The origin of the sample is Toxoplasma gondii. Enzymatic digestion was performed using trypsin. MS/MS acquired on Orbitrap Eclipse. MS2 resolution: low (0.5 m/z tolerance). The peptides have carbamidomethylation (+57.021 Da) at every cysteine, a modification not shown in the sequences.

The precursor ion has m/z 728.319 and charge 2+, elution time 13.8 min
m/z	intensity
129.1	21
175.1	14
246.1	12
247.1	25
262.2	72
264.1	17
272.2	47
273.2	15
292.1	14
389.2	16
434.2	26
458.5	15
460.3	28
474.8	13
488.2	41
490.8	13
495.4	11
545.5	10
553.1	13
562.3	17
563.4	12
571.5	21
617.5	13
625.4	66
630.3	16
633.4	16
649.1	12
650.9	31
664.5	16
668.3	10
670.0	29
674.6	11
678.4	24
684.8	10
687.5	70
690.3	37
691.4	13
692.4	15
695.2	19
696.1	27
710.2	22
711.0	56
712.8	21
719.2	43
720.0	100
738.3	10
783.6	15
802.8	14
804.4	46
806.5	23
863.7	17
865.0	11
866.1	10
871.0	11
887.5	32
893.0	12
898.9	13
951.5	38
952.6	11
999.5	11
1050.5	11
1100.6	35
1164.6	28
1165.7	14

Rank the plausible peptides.
QYGGVM[Oxidation]NGAQGDSR
How sure: 99%

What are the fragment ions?
* 262.2 = y2
* 804.4 = y8
* 719.2 = parent-H2O²⁺
* 488.2 = b5-NH3
* 951.5 = y9
* 690.3 = y7
* 1164.6 = y12
* 434.2 = y4
* 264.1 = a2
* 562.3 = y5
* 633.4 = y6
* 664.5 = y13²⁺
* 389.2 = b4-NH3
* 292.1 = b2
* 175.1 = y1
* 1165.7 = y12 13C
* 691.4 = y7 13C
* 1050.5 = y10
* 952.6 = y9 13C

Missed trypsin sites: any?
Missed sites: 0.

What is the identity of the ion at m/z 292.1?
Peak at m/z 292.1, assigned b2: the first 2 residues (QY), charge 1+.